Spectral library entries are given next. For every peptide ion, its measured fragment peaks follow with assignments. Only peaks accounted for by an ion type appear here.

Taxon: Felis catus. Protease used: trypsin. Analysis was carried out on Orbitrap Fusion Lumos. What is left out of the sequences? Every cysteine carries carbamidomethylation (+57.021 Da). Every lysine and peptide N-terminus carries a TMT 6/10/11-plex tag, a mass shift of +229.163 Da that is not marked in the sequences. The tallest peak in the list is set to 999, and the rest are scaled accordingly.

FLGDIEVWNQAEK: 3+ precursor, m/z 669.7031
102.055	122	imm(E)
120.081	377	imm(F)
159.092	531	imm(W)
230.170	660	intact tag
343.705	69	y4-H2O++
376.276	682	y1
490.319	139	b2
505.319	432	y2
576.355	479	y3
662.371	649	b4
704.413	189	y4
775.454	342	b5
801.435	91	y5-NH3
818.458	240	y5
876.503	141	a6
904.498	999	b6
975.569	68	a7
1003.565	523	b7
Match probability: 99%

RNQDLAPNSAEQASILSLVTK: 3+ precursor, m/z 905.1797
101.071	75	imm(Q)
201.124	135	int SI
212.104	96	int PN
230.170	619	intact tag
372.204	359	b4++
376.276	704	y1
428.745	134	b5++
464.264	172	b6++
477.324	999	y2
569.812	210	b8++
576.393	759	y3
604.323	134	b9-H2O++
613.328	193	b9++
639.840	121	b10-H2O++
648.847	412	b10++
689.476	344	y4
704.851	108	b11-NH3++
713.368	588	b11++
726.379	99	b4-NH3
743.401	534	b4
768.887	138	b12-NH3++
776.508	951	y5
777.397	877	b12++
803.905	93	b13-H2O++
812.916	549	b13++
847.426	646	b14-H2O++
856.432	695	b14++
856.933	813	b14++ iso1
889.591	836	y6
899.529	153	a6
910.493	228	b6-NH3
912.976	307	b15++
927.521	704	b6
969.517	180	b16++
1004.025	212	b17-H2O++
1013.029	118	b17++
1089.709	471	y8
1138.619	105	b8
1160.743	232	y9
1425.735	177	b11
Match probability: 99%

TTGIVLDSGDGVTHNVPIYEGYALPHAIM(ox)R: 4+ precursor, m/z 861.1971
110.071	176	imm(H)
136.075	566	imm(Y)
183.149	89	int PI-CO
211.144	84	int PI
230.170	65	intact tag
235.119	129	int PH
239.114	53	int TH
252.109	45	int HN
293.113	84	int YE
322.171	109	y5++
338.698	62	y6-CH4SO++
350.135	107	int YEG
353.157	66	int THN
370.697	212	y6++
374.208	51	int PIY
419.240	46	int ALPH
442.277	117	y4-CH4SO
452.225	47	int VTHN
489.287	87	b3
503.248	56	int PIYE
506.275	121	y4
574.376	77	a4
579.336	101	y5-CH4SO
602.371	358	b4
643.335	72	y5
676.388	999	y6-CH4SO
701.439	350	b5
740.386	545	y6
782.913	88	b14-H2O++
789.471	173	y7-CH4SO
791.918	149	b14++
814.522	113	b6
839.934	76	b15-H2O++
848.938	613	b15++
853.470	88	y7
889.468	55	b16-H2O++
898.472	672	b16++
924.505	73	y8
929.549	281	b7
946.994	60	b17++
1003.539	287	b18++
1023.573	60	y9-CH4SO
1080.592	154	y10-CH4SO
1085.068	48	b19++
1085.574	84	b19++ iso1
1178.102	149	b21++
1178.603	274	b21++ iso1
1188.627	133	b10
1209.636	69	y11-CH4SO
1245.644	115	b11
1344.716	100	b12
1372.695	61	y12-CH4SO
1445.763	78	b13
1582.827	56	b14
1583.830	70	b14 iso1
Match probability: 99%